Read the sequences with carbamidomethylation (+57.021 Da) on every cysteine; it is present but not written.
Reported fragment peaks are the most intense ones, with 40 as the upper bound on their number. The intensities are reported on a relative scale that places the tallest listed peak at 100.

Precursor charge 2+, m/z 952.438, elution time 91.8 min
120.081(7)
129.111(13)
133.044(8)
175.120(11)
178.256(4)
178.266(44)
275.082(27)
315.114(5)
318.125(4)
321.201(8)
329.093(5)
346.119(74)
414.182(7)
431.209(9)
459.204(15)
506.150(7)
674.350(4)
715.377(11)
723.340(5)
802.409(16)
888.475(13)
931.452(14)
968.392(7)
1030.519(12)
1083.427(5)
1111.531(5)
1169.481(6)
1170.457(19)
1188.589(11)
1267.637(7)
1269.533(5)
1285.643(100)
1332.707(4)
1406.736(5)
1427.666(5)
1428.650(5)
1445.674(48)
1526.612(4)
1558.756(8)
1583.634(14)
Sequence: CNAICPGTVESPSLQDR
Estimated confidence: confident
PTMs: only the fixed ones
Monoisotopic mass: 1902.8564 Da
Matched intensity: 70%
Bond coverage: 10 of 16
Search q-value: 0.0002
Protein match: Probable oxidoreductase protein, short-chain-dehydrogenase (SDR) superfamily (RHE_PE00431, Q2JZW7)
Species: Rhizobium etli
Order not fixed by the main ion series: C1-N2, G7-T8, P12-D16
Annotation: 133.044 = a1, 175.120 = y1, 275.082 = b2, 315.114 = internal-CPG, 318.125 = a3, 329.093 = b3-NH3, 346.119 = b3, 431.209 = a4, 459.204 = b4, 715.377 = y6, 723.340 = y13²⁺, 802.409 = y7, 931.452 = y8, 1030.519 = y9, 1188.589 = y11, 1267.637 = y12-H2O, 1269.533 = b12-NH3, 1285.643 = y12, 1427.666 = y13-H2O, 1428.650 = y13-NH3, 1445.674 = y13, 1558.756 = y14

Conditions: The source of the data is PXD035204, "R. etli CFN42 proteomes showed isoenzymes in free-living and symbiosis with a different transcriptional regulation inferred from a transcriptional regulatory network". Source species: Rhizobium etli CFN 42. Sample details: strain: CFN42; material: bacteroids from root nodules; setting: symbiosis with Phaseolus vulgaris; time: 18 days post-inoculation. Proteolysis: trypsin. Mass spectrometer LTQ, fragmentation HCD.